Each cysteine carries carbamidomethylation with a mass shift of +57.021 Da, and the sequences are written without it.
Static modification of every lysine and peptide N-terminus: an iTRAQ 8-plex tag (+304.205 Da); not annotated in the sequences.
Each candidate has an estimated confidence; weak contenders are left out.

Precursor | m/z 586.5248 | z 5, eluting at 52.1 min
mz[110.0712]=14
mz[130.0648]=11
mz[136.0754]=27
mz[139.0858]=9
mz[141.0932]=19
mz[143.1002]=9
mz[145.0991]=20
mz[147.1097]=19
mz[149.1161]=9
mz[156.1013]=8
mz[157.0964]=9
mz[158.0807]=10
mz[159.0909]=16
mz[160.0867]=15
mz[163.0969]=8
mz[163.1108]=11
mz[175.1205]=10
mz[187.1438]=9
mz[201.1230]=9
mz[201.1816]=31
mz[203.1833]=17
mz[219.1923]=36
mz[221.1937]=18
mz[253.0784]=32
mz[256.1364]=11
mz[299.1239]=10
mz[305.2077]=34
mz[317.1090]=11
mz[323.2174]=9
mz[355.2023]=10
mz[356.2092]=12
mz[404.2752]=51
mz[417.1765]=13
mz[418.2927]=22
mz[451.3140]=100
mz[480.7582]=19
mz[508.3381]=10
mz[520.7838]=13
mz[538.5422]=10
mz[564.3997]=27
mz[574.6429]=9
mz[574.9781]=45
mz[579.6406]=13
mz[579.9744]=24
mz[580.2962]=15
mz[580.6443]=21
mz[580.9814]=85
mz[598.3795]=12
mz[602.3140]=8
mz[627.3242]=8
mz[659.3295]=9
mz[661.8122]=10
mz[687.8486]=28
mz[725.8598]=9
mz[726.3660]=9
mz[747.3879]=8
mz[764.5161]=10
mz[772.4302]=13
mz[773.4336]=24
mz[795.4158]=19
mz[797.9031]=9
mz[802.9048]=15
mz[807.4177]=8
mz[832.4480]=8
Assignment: IIQHEDYNGFTISNDISLLK
P(correct): 0.50
Alternative assignments: IIQHEDYNGFTLSNDISLLK, probability 0.35
Ions assigned, assuming the first: 110.0712 [Imm-H], 136.0754 [Imm-Y], 305.2077 [intact tag], 317.1090 [internal SND], 418.2927 [b1], 451.3140 [y1], 520.7838 [b6++], 564.3997 [y2], 602.3140 [b7++], 659.3295 [b8++], 687.8486 [b9++], 764.5161 [y4], 802.9048 [b11-H2O++]

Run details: The sample derives from Penaeus vannamei. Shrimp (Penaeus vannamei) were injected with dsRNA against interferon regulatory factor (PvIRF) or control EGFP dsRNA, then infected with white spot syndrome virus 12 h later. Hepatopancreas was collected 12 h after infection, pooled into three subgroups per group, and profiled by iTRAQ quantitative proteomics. Peptides were produced with trypsin as the protease. MS used: Q Exactive HF.